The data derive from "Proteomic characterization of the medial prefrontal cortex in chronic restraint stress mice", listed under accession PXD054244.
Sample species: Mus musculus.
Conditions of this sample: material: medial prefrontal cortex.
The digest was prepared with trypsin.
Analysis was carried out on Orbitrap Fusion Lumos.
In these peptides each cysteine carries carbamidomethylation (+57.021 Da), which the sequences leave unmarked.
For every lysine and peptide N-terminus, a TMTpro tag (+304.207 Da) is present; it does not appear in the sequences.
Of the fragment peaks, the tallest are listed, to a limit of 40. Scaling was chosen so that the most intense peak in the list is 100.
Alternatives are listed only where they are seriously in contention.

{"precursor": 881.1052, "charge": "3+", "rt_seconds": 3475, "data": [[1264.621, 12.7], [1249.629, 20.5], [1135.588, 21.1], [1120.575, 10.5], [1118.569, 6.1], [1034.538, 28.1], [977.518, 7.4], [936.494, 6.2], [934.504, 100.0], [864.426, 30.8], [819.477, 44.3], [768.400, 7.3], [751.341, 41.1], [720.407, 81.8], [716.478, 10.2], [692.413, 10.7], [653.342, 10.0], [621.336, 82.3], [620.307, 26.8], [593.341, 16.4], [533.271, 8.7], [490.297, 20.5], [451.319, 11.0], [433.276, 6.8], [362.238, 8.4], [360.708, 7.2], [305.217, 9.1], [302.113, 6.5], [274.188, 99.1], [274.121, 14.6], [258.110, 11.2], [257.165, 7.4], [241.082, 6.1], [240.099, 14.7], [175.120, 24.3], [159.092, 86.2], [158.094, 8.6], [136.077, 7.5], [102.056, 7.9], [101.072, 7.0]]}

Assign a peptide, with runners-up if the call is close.
GAGMVVDWEQETGLLMSSGDVR
ID confidence: firm, 99%

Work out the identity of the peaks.
Imm-Q = 101.072, Imm-E = 102.056, y1-NH3 = 158.094, Imm-W = 159.092, y1 = 175.120, int(EQ-H2O) = 240.099, y2-NH3 = 257.165, int(EQ) = 258.110, int(DW-CO) = 274.121, y2 = 274.188, int(DW) = 302.113, cleaved tag = 305.217, b1 = 362.238, b2 = 433.276, b3 = 490.297, y5 = 533.271, a4 = 593.341, y6 = 620.307, b4 = 621.336, a5 = 692.413, b5 = 720.407, y7 = 751.341, b6 = 819.477, y8 = 864.426, b7 = 934.504, y9 = 977.518, y10 = 1034.538, y11-NH3 = 1118.569, b8 = 1120.575, y11 = 1135.588, b9 = 1249.629, y12 = 1264.621

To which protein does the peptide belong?
Regulatory-associated protein of mTOR (Rptor, Q8K4Q0), residues 1124 to 1145.

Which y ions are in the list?
y1, y2, y5, y6, y7, y8, y9, y10, y11 and y12.